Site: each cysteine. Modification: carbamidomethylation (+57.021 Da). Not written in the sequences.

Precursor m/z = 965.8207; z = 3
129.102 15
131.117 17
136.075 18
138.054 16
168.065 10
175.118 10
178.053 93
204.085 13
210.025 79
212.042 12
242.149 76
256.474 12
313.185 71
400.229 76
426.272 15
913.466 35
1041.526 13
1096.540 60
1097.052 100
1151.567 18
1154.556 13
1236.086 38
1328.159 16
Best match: LQALYDPINPDRETLDQPSLTDPQR - very likely, 90%
PTMs: none | Elemental formula: C125H199N35O44 | Monoisotopic mass: 2894.4410 Da | Mass error: -0.3 ppm | Matched intensity: 45% | Bond coverage: 8 of 24 | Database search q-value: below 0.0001 | Protein's organism: Homo sapiens | Precursor neutral mass: 2894.440 Da
Labelled peaks:
ion	m/z
imm. Y	136.075
y1	175.118
b2	242.149
b3	313.185
y3	400.229
b4	426.272
y8	913.466
y9	1041.526
y19^2	1096.540

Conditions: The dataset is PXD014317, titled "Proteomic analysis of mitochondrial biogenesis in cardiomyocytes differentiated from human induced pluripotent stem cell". Species in the dataset: Homo sapiens and Mus musculus. The study asks which mitochondrial pathways and regulators change during differentiation and maturation of cardiomyocytes derived from human induced pluripotent stem cells. Mitochondria-enriched protein extracts from cardiomyocytes made from cardiac-fibroblast- or dermal-fibroblast-derived iPSC lines were profiled at several differentiation days (about 12 to 115), and neonatal and adult mouse hearts were profiled for comparison. Sample details: material: iPSC-derived cardiomyocytes; time: day 105 of differentiation; extract: mitochondria-enriched protein extract. Digestion: trypsin. For these measurements the instrument was Q Exactive.